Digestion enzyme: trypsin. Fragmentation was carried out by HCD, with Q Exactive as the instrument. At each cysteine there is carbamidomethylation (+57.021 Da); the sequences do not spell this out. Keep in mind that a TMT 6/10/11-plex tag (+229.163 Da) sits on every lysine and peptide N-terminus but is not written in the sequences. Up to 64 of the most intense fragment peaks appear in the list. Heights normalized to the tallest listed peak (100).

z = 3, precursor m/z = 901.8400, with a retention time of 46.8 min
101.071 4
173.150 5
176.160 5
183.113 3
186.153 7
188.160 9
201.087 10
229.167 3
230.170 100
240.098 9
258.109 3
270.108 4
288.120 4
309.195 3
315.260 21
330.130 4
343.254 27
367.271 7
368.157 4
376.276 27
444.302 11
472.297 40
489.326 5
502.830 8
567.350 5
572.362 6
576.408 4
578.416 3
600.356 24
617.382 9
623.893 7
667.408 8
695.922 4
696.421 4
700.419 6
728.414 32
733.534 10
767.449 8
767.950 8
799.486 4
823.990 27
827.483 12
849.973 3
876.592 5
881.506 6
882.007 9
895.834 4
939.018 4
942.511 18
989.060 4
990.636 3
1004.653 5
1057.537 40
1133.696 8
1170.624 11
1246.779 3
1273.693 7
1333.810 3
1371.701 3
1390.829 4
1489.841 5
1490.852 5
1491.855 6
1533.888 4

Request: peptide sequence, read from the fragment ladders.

The neutral mass is 2702.498 Da for the 3+ precursor at m/z 901.8400.

y series, C-terminal residue first, counted from water plus a proton (19.018):
y1 376.276: +357.258 = K(+229.16)
y2 733.534: +357.258 = K(+229.16)
y3 876.592: +143.058 = E(+14.02)
y4 1004.653: +128.061 = Q
y5 1133.696: +129.043 = E
y6 1246.779: +113.083 = L/I
y7 1333.810: +87.031 = S
y8 1390.829: +57.019 = G
y9 1533.888: +143.059 = E(+14.02)
Spacing between the final y ion and MH+: 1169.62 = residues not identified by this step

b ladder, read from the N-terminal end, beginning with a proton (1.007):
b1 343.254: +342.247 = L/I with the terminal +229.16
b2 472.297: +129.043 = E
b3 600.356: +128.059 = Q
b4 728.414: +128.058 = Q
b5 827.483: +99.069 = V
b6 942.511: +115.028 = D
b7 1057.537: +115.026 = D
b8 1170.624: +113.087 = L/I

The peptide that matches is LEQQVDDLE(+14.02)GSLEQE(+14.02)KK, with a calculated mass of 2702.495 Da. These steps cannot tell L from I.

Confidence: probable, 90%
What each peak is:
m/z 101.071: immonium Q
m/z 201.087: internal E(+14.02)G
m/z 230.170: intact tag
m/z 240.098: internal EQ-H2O
m/z 258.109: internal EQ
m/z 270.108: internal E(+14.02)GS-H2O
m/z 288.120: internal E(+14.02)GS
m/z 315.260: a1
m/z 330.130: internal VDD
m/z 343.254: b1
m/z 367.271: y2++
m/z 376.276: y1
m/z 444.302: a2
m/z 472.297: b2
m/z 502.830: y4++
m/z 567.350: y5++
m/z 572.362: a3
m/z 600.356: b3
m/z 623.893: y6++
m/z 667.408: y7++
m/z 695.922: y8++
m/z 696.421: y8++ isotope
m/z 700.419: a4
m/z 728.414: b4
m/z 733.534: y2
m/z 767.449: y9++
m/z 767.950: y9++ isotope
m/z 799.486: a5
m/z 823.990: y10++
m/z 827.483: b5
m/z 876.592: y3
m/z 881.506: y11++
m/z 882.007: y11++ isotope
m/z 895.834: parent-H2O+++
m/z 939.018: y12++
m/z 942.511: b6
m/z 1004.653: y4
m/z 1057.537: b7
m/z 1133.696: y5
m/z 1170.624: b8
m/z 1246.779: y6
m/z 1333.810: y7
m/z 1390.829: y8
m/z 1533.888: y9